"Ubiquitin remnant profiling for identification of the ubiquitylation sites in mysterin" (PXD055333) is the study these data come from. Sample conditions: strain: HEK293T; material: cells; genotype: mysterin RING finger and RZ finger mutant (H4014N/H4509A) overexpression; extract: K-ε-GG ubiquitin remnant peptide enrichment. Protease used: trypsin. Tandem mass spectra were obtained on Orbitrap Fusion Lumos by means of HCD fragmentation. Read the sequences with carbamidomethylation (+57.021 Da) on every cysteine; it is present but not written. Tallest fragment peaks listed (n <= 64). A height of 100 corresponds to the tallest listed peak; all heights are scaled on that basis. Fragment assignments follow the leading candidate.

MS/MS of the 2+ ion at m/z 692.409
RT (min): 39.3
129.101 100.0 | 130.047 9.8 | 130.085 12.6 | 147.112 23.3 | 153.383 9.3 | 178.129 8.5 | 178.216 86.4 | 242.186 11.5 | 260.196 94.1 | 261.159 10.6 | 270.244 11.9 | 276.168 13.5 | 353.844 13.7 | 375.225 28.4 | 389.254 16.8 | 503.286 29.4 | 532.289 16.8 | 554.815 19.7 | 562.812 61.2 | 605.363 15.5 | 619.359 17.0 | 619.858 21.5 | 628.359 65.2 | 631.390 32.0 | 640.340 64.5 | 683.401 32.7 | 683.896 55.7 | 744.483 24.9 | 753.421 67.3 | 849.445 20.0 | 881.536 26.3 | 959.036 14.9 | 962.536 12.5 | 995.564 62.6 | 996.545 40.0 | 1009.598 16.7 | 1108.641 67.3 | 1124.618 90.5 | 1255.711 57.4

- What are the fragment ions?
    147.112 y1 +K
  260.196 y2 +L
  375.225 y3 +D
  503.286 y4 +Q
  640.340 y5 +H
  753.421 y6 +L
  995.564 y7 +K[GG]
  1108.641 y8 +I
  1255.711 y9 +F
  628.359 y9^2
  276.168 b2 +KF
  389.254 b3 +I
  631.390 b4 +K[GG]
  744.483 b5 +L
  881.536 b6 +H
  1009.598 b7 +Q
  1124.618 b8 +D
  562.812 b8^2
  619.359 b9^2 +L
  129.101 y1-H2O
  130.085 y1-NH3
  242.186 y2-H2O
  619.858 y9-NH3^2
  683.401 parent-H2O^2
  683.896 parent-NH3^2
  261.159 int(FI)

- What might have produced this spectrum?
  KFIK[GG]LHQDLK
Estimated confidence: 0.99

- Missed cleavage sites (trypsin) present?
  Missed cleavage count: 1; located after K1.